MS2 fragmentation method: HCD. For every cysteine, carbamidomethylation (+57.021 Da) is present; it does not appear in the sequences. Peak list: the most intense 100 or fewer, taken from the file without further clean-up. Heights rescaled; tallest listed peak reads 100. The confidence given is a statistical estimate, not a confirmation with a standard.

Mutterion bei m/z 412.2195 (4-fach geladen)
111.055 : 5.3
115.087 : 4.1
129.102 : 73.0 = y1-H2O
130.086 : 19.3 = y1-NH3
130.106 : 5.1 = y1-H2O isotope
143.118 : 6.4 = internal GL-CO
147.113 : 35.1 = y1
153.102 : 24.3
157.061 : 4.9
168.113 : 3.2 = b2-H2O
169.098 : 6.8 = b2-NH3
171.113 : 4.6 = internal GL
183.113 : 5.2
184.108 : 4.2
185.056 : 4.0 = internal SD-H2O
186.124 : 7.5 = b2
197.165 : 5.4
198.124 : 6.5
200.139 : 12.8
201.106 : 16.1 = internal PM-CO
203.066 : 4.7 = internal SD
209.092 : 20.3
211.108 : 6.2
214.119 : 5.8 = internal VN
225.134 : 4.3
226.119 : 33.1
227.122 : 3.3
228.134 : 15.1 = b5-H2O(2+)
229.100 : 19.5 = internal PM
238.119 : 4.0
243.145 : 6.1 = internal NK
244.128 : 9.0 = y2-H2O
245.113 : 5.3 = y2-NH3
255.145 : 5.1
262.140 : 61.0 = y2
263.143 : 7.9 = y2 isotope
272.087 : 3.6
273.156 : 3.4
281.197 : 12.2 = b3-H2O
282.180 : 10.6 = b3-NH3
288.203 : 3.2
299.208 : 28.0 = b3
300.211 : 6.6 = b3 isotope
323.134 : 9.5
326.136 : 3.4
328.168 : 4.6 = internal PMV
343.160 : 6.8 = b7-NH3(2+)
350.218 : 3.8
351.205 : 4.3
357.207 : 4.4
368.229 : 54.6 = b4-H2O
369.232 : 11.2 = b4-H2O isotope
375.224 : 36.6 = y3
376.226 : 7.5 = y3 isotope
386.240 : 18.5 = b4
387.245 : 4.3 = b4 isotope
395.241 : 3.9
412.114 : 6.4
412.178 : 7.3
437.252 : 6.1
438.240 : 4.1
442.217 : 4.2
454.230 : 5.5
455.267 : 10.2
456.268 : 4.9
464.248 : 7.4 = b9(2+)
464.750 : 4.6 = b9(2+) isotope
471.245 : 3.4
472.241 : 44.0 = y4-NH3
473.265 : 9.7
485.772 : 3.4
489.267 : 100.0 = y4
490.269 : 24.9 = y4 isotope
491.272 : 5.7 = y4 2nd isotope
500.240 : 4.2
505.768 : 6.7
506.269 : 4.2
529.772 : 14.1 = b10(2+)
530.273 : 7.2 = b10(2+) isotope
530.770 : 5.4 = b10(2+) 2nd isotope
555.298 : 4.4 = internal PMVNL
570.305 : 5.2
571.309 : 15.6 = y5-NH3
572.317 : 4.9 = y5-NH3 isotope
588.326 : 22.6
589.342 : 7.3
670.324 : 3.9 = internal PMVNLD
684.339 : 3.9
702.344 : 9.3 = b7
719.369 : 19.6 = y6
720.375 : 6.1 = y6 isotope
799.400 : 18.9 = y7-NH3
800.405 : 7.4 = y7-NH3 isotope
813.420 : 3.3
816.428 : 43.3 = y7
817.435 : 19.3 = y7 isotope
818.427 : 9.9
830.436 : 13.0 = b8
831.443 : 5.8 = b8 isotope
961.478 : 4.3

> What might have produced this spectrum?
KGLSSDNKPMVNLDK (confidence 99%)

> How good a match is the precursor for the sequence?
-1.0 ppm, based on a calculated m/z of 412.2199.

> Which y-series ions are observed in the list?
y1, y2, y3, y4, y6 and y7.

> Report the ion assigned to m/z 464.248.
The peak at m/z 464.248 is assigned to b9(2+), which represents the first 9 residues (KGLSSDNKP), charge 2+.